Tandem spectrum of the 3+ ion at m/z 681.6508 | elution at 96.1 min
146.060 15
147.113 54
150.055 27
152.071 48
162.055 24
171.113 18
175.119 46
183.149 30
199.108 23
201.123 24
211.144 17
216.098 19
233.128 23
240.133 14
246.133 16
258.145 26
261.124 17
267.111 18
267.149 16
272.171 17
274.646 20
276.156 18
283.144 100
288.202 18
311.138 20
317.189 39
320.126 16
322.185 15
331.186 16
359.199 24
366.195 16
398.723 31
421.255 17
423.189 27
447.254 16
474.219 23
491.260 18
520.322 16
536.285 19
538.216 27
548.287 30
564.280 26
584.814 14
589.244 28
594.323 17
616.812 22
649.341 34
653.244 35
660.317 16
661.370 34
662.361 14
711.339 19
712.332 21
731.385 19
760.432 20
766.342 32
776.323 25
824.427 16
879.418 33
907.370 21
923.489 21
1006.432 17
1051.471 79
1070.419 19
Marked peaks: 147.113 = y1 +K | 447.254 = y4 +VNS | 594.323 = y5 +F | 731.385 = y6 +H | 366.195 = y6++ | 776.323 = b6 | 907.370 = b7 +M | 1070.419 = b8 +Y | 1006.432 = b8-CH4SO | 660.317 = parent-CH4SO+++
Candidates, best first:
- VM[Oxidation]RDEEMYLEHFVNSK 0.85
Modifications: oxidation on M2; Calculated monoisotopic mass: 2041.9237 Da; Intensity explained: 14%; Observed mass: 2041.931 Da

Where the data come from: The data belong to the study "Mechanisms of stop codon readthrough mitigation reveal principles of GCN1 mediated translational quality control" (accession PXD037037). Organisms in this study: Caenorhabditis elegans and Homo sapiens. Enzyme: trypsin. The measurements used Q Exactive HF as the mass spectrometer and HCD for fragmentation.